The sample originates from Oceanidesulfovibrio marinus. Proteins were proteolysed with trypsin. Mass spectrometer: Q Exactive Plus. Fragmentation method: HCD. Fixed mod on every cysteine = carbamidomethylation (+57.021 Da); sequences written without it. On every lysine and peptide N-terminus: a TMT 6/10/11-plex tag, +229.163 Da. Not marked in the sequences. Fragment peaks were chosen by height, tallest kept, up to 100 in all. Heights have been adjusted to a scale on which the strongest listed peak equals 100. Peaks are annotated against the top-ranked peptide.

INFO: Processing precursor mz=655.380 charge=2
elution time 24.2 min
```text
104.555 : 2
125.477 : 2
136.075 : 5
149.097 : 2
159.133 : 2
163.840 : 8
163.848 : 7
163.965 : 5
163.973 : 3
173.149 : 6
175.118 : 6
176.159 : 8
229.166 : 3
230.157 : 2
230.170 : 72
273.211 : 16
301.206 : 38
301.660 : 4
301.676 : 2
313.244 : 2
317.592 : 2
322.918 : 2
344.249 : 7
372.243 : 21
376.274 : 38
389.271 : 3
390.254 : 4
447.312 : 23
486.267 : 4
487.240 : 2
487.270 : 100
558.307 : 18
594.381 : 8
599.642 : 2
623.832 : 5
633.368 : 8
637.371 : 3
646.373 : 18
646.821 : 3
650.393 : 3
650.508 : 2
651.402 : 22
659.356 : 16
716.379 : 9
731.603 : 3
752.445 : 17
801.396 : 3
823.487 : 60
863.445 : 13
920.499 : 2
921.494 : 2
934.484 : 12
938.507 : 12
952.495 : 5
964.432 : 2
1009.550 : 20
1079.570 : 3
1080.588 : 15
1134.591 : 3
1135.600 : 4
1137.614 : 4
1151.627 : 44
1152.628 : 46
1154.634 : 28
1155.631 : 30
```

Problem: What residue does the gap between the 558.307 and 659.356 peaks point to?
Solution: The peaks are 101.049 apart, matching threonine (T) with residue mass 101.048.

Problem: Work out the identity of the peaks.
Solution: 376.274 -> y1 +K; 447.312 -> y2 +A; 594.381 -> y3 +F; 651.402 -> y4 +G; 752.445 -> y5 +T; 823.487 -> y6 +A; 938.507 -> y7 +D; 1009.550 -> y8 +A; 301.206 -> b1 +A; 372.243 -> b2 +A; 487.270 -> b3 +D; 558.307 -> b4 +A; 659.356 -> b5 +T; 716.379 -> b6 +G; 863.445 -> b7 +F; 934.484 -> b8 +A; 920.499 -> y7-H2O; 921.494 -> y7-NH3; 273.211 -> a1; 344.249 -> a2; 646.373 -> parent-H2O++; 230.170 -> intact tag

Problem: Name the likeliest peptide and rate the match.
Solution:
  AADATGFAK	0.99

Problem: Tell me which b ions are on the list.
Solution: b1, b2, b3, b4, b5, b6, b7 and b8.

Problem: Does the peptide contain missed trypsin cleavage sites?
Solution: No site was missed.